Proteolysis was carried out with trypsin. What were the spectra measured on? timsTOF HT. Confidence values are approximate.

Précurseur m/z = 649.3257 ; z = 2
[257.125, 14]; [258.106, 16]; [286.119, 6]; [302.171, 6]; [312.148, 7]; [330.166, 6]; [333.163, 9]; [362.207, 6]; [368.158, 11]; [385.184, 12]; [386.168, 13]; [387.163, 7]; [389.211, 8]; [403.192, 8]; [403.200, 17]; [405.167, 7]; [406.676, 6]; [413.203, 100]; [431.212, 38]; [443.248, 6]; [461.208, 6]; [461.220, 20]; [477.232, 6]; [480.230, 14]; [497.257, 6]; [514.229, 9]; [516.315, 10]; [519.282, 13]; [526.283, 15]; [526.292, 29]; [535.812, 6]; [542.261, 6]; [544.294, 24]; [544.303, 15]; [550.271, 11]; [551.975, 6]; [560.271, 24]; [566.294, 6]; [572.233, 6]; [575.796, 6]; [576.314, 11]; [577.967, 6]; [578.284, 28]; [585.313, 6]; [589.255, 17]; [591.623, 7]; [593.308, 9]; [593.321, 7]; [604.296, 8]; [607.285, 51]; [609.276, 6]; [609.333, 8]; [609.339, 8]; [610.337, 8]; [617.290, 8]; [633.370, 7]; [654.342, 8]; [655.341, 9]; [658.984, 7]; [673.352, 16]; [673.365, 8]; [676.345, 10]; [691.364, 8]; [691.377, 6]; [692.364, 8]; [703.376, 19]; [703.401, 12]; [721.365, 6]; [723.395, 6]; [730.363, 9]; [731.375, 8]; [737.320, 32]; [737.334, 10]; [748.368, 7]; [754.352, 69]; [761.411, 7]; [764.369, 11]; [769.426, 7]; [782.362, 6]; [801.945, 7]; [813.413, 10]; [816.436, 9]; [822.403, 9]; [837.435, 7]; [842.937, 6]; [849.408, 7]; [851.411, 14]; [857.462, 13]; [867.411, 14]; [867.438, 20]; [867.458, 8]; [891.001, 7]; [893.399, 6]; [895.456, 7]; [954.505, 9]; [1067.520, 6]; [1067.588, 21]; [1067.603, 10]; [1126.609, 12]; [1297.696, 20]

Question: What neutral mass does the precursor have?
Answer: A neutral mass of 1296.637 Da follows from (m/z − 1.00728) × 2.

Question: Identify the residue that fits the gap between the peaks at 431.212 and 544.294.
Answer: That is a gap of 113.082, so it matches leucine or isoleucine (L/I) (residue mass 113.084).

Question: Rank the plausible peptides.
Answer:
1) TDITIFGFQQQ	0.99

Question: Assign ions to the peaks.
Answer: 257.125 y2-H2O+, 258.106 y2-NH3+, 302.171 a3+, 330.166 b3+, 362.207 TIF internal, 385.184 y3-H2O+, 386.168 y3-NH3+, 403.192 y3+, 413.203 b4-H2O+, 431.212 b4+, 443.248 DITI internal, 526.283 b5-H2O+, 544.294 b5+, 550.271 y4+, 607.285 y5+, 673.352 b6-H2O+, 691.364 b6+, 730.363 b7-H2O+, 737.320 y6-NH3+, 754.352 y6+, 867.438 y7+, 867.458 a8+, 895.456 b8+